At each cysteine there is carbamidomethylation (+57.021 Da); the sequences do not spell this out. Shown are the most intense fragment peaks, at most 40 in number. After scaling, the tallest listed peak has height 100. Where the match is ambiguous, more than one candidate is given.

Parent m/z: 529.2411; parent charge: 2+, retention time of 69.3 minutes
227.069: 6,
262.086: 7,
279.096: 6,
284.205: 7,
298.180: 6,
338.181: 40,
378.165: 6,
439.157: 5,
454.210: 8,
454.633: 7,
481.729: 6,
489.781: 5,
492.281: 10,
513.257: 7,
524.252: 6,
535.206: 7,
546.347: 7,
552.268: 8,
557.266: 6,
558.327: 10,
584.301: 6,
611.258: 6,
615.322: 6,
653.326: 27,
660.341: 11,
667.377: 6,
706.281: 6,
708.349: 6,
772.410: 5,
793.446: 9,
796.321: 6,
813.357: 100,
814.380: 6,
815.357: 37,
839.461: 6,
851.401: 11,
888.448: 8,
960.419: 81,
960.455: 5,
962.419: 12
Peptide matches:
  PFCTVDYR (0.99)
Modified residues: only the fixed ones; Calculated monoisotopic mass: 1056.4699 Da; Explained intensity: 53%; Precursor neutral mass: 1056.468 Da; Cleavage: one end was not made by the enzyme; Order not fixed by the main ion series: V5-D6, Y7-R8
Ion assignments:
int. CT	262.086
int. DY	279.096
y2	338.181
int. VDY	378.165
y4	552.268
y5	653.326
y6-NH3	796.321
y6	813.357
y7	960.419

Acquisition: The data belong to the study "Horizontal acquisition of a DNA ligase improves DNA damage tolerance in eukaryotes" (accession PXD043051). The biological source of the sample is Adineta vaga. Conditions of this sample: material: whole animal soluble protein extract. The proteins had been digested by trypsin. Instrument used: timsTOF Pro.